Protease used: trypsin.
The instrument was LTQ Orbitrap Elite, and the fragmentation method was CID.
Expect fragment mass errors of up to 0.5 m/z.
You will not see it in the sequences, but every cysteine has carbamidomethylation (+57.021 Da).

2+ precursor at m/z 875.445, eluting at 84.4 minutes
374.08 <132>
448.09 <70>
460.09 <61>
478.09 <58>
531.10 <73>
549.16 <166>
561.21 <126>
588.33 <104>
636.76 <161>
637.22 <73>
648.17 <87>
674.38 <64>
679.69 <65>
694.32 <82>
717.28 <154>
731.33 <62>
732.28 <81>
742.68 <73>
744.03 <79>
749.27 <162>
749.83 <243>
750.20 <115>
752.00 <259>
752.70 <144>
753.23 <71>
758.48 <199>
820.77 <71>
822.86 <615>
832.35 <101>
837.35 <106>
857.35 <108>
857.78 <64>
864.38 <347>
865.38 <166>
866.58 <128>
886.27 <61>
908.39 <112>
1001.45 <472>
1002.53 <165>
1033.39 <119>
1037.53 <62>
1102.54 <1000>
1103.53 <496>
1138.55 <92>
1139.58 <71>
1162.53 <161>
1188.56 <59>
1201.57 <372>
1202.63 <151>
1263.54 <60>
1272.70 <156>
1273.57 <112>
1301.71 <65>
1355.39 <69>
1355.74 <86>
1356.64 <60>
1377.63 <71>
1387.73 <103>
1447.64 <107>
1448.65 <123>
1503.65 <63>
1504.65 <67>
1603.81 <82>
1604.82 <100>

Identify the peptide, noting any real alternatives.
SFQDAVTHFETLAGVK
Confidence in the match: 0.99
Runners-up: n/a

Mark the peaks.
374.08 = y4 | 460.09 = b4-H2O | 478.09 = b4 | 531.10 = b5-H2O | 549.16 = b5 | 588.33 = y6 | 636.76 = y12++ | 648.17 = b6 | 694.32 = y13++ | 717.28 = y7 | 731.33 = b7-H2O | 732.28 = b7-NH3 | 749.27 = b7 | 758.48 = y14++ | 822.86 = y15-H2O++ | 832.35 = y15++ | 864.38 = y8 | 865.38 = y8 iso1 | 886.27 = b8 | 1001.45 = y9 | 1002.53 = y9 iso1 | 1033.39 = b9 | 1102.54 = y10 | 1103.53 = y10 iso1 | 1162.53 = b10 | 1201.57 = y11 | 1202.63 = y11 iso1 | 1263.54 = b11 | 1272.70 = y12 | 1273.57 = y12 iso1 | 1387.73 = y13 | 1447.64 = b13 | 1504.65 = b14 | 1603.81 = b15 | 1604.82 = b15 iso1

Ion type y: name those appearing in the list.
y4, y6, y7, y8, y9, y10, y11, y12, y13, y14 and y15.

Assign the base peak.
That peak, m/z 1102.54, is y10: the last 10 residues (THFETLAGVK), charge 1+.